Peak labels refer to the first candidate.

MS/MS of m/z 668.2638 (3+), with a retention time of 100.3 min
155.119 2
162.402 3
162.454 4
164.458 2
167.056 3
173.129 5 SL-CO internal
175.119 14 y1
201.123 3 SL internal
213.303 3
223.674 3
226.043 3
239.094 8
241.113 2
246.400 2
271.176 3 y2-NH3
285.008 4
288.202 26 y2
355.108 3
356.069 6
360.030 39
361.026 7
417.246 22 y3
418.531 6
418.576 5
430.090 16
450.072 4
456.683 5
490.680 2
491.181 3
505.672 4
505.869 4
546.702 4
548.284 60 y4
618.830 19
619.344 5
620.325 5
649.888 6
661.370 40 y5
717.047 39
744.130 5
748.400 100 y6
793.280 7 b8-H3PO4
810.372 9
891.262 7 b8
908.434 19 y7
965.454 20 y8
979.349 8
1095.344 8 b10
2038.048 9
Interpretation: NDS(+79.97)NHEGGFGC(+57.02)SLMELR [0.99]
Formula: C77H120N25O32PS2; Monoisotopic mass: 2001.7710 Da; Share of listed intensity explained: 57%; Cleavages seen: 9 of 16; Observed mass: 2001.770 Da; Residues the ladder does not order: N1-G8

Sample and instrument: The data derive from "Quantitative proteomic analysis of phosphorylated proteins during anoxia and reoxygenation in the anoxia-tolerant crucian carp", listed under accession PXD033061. The sample originates from Carassius carassius. Conditions of this sample: material: brain; extract: phosphopeptides (TiO2 enrichment). Proteins were digested with trypsin. Run on Q Exactive.